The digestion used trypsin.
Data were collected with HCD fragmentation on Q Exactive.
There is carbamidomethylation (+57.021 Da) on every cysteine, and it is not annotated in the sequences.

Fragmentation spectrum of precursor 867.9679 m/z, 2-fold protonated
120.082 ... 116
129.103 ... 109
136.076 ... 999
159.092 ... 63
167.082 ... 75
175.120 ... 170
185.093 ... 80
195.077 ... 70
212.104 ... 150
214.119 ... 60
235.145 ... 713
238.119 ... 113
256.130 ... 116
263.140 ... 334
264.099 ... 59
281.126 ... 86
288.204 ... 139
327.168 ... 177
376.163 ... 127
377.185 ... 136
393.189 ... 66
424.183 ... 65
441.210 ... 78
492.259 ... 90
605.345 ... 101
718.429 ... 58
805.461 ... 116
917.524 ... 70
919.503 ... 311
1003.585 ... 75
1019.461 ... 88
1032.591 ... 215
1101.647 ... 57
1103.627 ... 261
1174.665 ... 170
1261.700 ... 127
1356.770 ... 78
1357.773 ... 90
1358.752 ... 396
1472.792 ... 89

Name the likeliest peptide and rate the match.
1) YVNPSAAINSLLVW[Dioxidation]R	0.90

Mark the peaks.
Y immonium = 136.076 | a2 = 235.145 | y12 = 1358.752 | b2 = 263.140 | y7 = 919.503 | y9 = 1103.627 | y8 = 1032.591 | int PSAA = 327.168 | y10 = 1174.665 | y1 = 175.120 | int NP = 212.104 | b3 = 377.185 | y11 = 1261.700 | y2-NH3 = 376.163 | int PSA = 256.130 | y6 = 805.461 | int PSA-H2O = 238.119 | y4 = 605.345 | y3 = 492.259 | y13 = 1472.792 | int PS = 185.093 | int PS-H2O = 167.082 | y2 = 393.189 | W immonium = 159.092 | int VN = 214.119 | y5 = 718.429

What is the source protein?
Hydrazine synthase subunit alpha (kuste2861, Q1Q0T2, Kuenenia stuttgartiensis), residues 734 to 748.

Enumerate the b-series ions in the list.
b2 and b3.

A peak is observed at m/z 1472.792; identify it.
m/z 1472.792, ion y13, the last 13 residues (NPSAAINSLLVWR), charge 1+.